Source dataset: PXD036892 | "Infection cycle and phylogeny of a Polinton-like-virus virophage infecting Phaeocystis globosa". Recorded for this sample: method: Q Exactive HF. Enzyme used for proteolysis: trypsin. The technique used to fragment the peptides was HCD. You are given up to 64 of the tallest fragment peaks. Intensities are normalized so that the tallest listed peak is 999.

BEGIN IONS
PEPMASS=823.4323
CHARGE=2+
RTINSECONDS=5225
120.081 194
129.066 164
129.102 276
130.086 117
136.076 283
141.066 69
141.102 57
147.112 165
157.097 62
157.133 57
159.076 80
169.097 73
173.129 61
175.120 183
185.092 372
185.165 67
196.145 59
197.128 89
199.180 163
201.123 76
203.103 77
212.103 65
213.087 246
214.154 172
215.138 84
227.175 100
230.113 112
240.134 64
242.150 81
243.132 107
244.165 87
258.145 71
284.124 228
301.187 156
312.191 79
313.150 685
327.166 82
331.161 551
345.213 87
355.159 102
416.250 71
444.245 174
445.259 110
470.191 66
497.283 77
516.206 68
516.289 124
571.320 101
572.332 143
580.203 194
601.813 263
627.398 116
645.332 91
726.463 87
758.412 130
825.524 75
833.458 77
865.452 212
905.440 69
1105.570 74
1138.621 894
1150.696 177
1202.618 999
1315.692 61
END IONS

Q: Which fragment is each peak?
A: y1 +R at 175.120, y5 at 516.289, y6 +E at 645.332, y7 +L at 758.412, y10 +SLM[+15.9949] at 1105.570, y11 +P at 1202.618, y11++ at 601.813, y12 +I at 1315.692, b2 +TT at 203.103, b3 +Q at 331.161, b4 +I at 444.245, y11-CH4SO at 1138.621, b2-H2O at 185.092, b3-H2O at 313.150, a4 at 416.250

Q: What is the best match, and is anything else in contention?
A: TTQIPSLM[+15.9949]LEAGVNR
ID confidence: confident